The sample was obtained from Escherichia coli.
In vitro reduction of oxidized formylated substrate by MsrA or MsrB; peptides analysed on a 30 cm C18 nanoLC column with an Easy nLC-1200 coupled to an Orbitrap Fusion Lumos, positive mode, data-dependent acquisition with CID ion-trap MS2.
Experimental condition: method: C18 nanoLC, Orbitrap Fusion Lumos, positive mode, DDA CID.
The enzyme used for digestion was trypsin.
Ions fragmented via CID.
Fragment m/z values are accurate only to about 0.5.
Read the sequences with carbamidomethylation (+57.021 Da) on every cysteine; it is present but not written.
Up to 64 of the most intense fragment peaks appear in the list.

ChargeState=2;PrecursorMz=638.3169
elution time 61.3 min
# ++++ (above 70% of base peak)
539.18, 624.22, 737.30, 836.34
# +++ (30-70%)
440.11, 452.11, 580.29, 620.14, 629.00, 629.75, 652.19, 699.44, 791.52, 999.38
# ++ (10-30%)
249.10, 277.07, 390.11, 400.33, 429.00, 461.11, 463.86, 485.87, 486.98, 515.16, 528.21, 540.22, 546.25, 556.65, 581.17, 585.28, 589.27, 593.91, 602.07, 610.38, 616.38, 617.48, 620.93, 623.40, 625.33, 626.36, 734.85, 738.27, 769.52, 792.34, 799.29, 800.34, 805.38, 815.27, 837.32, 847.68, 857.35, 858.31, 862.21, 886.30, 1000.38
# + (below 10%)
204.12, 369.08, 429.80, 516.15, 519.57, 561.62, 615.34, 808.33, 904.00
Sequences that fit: {"M[+31.9898]LYVIYAQDK": "90%"}
Molecular formula: C58H90N12O18S | Calculated monoisotopic mass: 1274.6217 Da | Mass error: -1.9 ppm | Share of listed intensity explained: 51% | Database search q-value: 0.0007 | From protein: Protein YciI (yciI, P0AB55) | Position in protein: 1-10 | Species: Escherichia coli | Measured neutral mass: 1274.619 Da | Stretches of unproven order: Q8-K10
Labelled peaks: y6 (737.30), y7 (836.34), y5 (624.22), b4 (539.18), b3 (440.11), y8 (999.38), precursor-H2O(2+) (629.00), b5 (652.19), a2 (249.10), y6+i (738.27), y4 (461.11), y8+i (1000.38), b6 (815.27), y5+i (625.33), b7 (886.30), y9(2+) (556.65), b2 (277.07), y7+i (837.32), b4+i (540.22), y3 (390.11), y6(2+) (369.08)